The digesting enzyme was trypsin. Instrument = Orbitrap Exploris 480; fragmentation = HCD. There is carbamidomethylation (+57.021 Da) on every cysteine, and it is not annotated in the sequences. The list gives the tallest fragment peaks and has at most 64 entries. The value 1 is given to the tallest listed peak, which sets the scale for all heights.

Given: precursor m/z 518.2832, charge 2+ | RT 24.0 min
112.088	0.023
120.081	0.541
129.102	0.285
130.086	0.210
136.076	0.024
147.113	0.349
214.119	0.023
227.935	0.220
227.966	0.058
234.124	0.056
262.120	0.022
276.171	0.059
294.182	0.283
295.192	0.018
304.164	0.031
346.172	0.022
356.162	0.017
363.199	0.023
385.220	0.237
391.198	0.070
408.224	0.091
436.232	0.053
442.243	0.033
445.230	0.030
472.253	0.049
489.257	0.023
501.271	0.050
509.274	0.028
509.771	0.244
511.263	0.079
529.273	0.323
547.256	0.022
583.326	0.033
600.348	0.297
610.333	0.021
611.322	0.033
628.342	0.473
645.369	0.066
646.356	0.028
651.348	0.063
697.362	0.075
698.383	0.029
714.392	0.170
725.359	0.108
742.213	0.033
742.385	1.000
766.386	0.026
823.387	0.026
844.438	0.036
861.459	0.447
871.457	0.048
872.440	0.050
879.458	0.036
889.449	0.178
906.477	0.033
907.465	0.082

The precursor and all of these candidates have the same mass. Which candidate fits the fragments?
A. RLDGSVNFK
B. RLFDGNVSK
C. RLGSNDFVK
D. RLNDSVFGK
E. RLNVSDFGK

A, namely RLDGSVNFK.

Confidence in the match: very high, 99%
Fragment ions: y1 +K = 147.11; y2 +F = 294.18; y3 +N = 408.22; y6 +GSV = 651.35; y8 +LD = 879.46; b3 +RLD = 385.22; b4 +G = 442.24; b5 +S = 529.27; b6 +V = 628.34; b7 +N = 742.39; b8 +F = 889.45; b8^2 = 445.23; y1-H2O = 129.10; y1-NH3 = 130.09; y2-H2O = 276.17; y3-NH3 = 391.20; b5-H2O = 511.26; b6-H2O = 610.33; b7-NH3 = 725.36; a6 = 600.35; a7 = 714.39; a8 = 861.46; p-H2O^2 = 509.27; p-NH3^2 = 509.77; internal VN = 214.12; internal NF-CO = 234.12; internal NF = 262.12; immonium R-NH3 = 112.09; immonium F = 120.08